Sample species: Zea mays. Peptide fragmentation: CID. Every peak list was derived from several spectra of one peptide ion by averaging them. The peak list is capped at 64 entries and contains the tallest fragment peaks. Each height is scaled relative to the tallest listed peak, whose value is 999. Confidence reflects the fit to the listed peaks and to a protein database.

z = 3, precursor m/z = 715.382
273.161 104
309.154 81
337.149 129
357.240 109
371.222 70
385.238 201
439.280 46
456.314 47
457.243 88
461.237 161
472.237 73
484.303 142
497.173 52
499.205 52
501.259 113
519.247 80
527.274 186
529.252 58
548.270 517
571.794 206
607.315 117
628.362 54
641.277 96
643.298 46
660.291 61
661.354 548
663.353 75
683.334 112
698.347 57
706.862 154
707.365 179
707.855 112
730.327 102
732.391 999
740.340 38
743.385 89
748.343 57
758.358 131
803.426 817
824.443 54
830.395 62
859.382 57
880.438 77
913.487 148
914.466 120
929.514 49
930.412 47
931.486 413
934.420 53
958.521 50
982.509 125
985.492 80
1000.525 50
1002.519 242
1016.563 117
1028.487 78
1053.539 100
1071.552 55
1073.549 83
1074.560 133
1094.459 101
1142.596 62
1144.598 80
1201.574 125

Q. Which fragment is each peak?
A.
y4	461.237
y5 +S	548.270
y6 +I	661.354
y7 +A	732.391
y8 +A	803.426
y9 +Q	931.486
y10 +A	1002.519
y11 +A	1073.549
y12 +A	1144.598
y19^2	880.438
b4	385.238
b5 +V	484.303
b7 +GS	628.362
b8 +D	743.385
b10 +VA	913.487
b11 +S	1000.525
b12 +A	1071.552
b13 +A	1142.596
y9-NH3	914.466
y9-H2O^2	457.243
y10-NH3	985.492
y13-H2O^2	607.315
b9-H2O	824.443
b11-H2O	982.509
b12-H2O	1053.539
a4	357.240
a5	456.314
SAIV internal	371.222

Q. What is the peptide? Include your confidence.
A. LSAIVGSDVASAAAQAAISAQSR
Estimated probability: 99%

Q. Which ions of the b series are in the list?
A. b4, b5, b7, b8, b10, b11, b12 and b13.

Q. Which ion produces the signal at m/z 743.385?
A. Peak m/z 743.385 -> b8: the first 8 residues (LSAIVGSD), charge 1+.

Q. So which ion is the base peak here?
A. m/z 732.391 corresponds to y7, i.e. the last 7 residues (AISAQSR), charge 1+.